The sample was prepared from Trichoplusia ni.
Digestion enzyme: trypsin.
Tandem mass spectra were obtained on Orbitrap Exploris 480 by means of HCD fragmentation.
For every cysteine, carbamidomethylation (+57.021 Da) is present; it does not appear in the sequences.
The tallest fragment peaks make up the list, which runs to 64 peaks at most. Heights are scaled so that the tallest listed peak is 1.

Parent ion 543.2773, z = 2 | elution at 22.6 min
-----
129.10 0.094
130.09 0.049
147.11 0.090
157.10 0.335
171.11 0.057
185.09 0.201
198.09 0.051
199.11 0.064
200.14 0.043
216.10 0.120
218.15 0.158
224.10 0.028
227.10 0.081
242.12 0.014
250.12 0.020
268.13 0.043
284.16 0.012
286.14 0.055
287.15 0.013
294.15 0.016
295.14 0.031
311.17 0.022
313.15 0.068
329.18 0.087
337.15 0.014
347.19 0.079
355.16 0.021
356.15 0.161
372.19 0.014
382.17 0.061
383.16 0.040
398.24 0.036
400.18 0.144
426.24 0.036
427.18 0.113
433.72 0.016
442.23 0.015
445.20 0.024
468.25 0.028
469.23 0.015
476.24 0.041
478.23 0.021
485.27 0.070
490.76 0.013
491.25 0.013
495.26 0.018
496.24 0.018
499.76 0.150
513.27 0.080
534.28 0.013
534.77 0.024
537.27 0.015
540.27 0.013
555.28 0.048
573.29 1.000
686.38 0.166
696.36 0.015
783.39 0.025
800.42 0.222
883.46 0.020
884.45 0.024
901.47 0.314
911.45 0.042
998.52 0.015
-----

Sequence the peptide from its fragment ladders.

Precursor m/z = 543.2773, charge = 2+, neutral mass = 1084.540 Da.

y ladder, starting at 19.018 for water plus a proton, read from the C-terminus:
y1 147.11: +128.09 = K
y2 218.15: +71.04 = A
y3 347.19: +129.04 = E
y4 476.24: +129.05 = E
y5 573.29: +97.05 = P
y6 686.38: +113.09 = L/I
y7 800.42: +114.04 = N
y8 901.47: +101.05 = T
y9 998.52: +97.05 = P
Last y ion to MH+: 87.03 = S

The b series goes from the N-terminus, and its starting value is a proton (1.007):
b2 185.09: +184.08 = perhaps P + S (order unknown)
b3 286.14: +101.05 = T
b4 400.18: +114.04 = N
b5 513.27: +113.09 = L/I

The sequence assigned to this spectrum is SPTNIPEEAK, and its computed mass is 1084.540 Da. Note that the steps do not separate L from I.

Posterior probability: 0.99
Peak identities: 129.10 y1-H2O; 130.09 y1-NH3; 147.11 y1; 157.10 a2; 171.11 int. PT-CO; 185.09 b2; 198.09 int. TN-H2O; 199.11 int. PT; 200.14 y2-H2O; 216.10 int. TN; 218.15 y2; 227.10 int. PE; 268.13 b3-H2O; 286.14 b3; 287.15 y5^2; 295.14 int. PTN-H2O; 313.15 int. PTN; 329.18 y3-H2O; 347.19 y3; 356.15 int. PEE; 372.19 a4; 382.17 b4-H2O; 383.16 b4-NH3; 400.18 b4; 426.24 int. PTNI; 427.18 int. PEEA; 442.23 y8-H2O^2; 469.23 int. IPEE; 476.24 y4; 485.27 a5; 490.76 y9-H2O^2; 491.25 y9-NH3^2; 495.26 b5-H2O; 496.24 b5-NH3; 499.76 y9^2; 513.27 b5; 534.28 precursor-H2O^2; 534.77 precursor-NH3^2; 555.28 y5-H2O; 573.29 y5; 686.38 y6; 783.39 y7-NH3; 800.42 y7; 883.46 y8-H2O; 884.45 y8-NH3; 901.47 y8; 998.52 y9